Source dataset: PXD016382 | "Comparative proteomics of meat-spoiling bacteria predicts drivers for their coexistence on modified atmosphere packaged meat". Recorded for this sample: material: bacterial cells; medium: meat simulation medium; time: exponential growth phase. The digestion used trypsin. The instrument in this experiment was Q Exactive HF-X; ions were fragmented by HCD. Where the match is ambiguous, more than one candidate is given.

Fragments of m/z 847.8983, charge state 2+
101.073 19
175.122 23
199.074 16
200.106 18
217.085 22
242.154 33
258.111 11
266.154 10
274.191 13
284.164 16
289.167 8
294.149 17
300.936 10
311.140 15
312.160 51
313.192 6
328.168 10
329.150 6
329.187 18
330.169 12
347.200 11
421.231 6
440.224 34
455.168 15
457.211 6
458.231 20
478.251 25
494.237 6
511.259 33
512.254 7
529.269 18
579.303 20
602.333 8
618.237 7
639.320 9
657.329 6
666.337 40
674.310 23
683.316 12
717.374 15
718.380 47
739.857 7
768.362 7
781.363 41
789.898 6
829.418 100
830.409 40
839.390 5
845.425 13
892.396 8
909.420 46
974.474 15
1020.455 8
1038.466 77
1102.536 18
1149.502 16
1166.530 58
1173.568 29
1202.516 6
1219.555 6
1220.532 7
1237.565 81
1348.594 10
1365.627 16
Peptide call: ESIQAQEQDSTGM(ox)VR
Posterior probability: 0.99
Monoisotopic mass: 1693.7577 Da | Mass error: +14.3 ppm | Explained intensity: 74% | Bond coverage: 13 of 14 | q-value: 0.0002 | Neutral mass: 1693.782 Da | Order taken from the database: E1-S2
Assigned peaks:
| m/z | ion |
|---|---|
| 101.073 | imm. Q |
| 175.122 | y1 |
| 199.074 | b2-H2O |
| 200.106 | int. QA |
| 217.085 | b2 |
| 242.154 | int. IQ |
| 258.111 | int. QE |
| 274.191 | y2 |
| 311.140 | int. AQE-H2O |
| 312.160 | b3-H2O |
| 313.192 | int. IQA |
| 328.168 | int. QAQ |
| 329.150 | int. AQE |
| 329.187 | int. SIQ |
| 330.169 | b3 |
| 421.231 | y3 |
| 440.224 | b4-H2O |
| 457.211 | int. QAQE |
| 458.231 | b4 |
| 478.251 | y4 |
| 511.259 | b5-H2O |
| 529.269 | b5 |
| 579.303 | y5 |
| 602.333 | y6-CH4SO |
| 639.320 | b6-H2O |
| 657.329 | b6 |
| 666.337 | y6 |
| 674.310 | y12-H2O 2+ |
| 683.316 | y12 2+ |
| 739.857 | y13 2+ |
| 768.362 | b7-H2O |
| 781.363 | y7 |
| 839.390 | p-NH3 2+ |
| 845.425 | y8-CH4SO |
| 892.396 | y8-NH3 |
| 909.420 | y8 |
| 974.474 | y9-CH4SO |
| 1020.455 | y9-H2O |
| 1038.466 | y9 |
| 1149.502 | y10-NH3 |
| 1166.530 | y10 |
| 1173.568 | y11-CH4SO |
| 1219.555 | y11-H2O |
| 1220.532 | y11-NH3 |
| 1237.565 | y11 |
| 1348.594 | y12-NH3 |
| 1365.627 | y12 |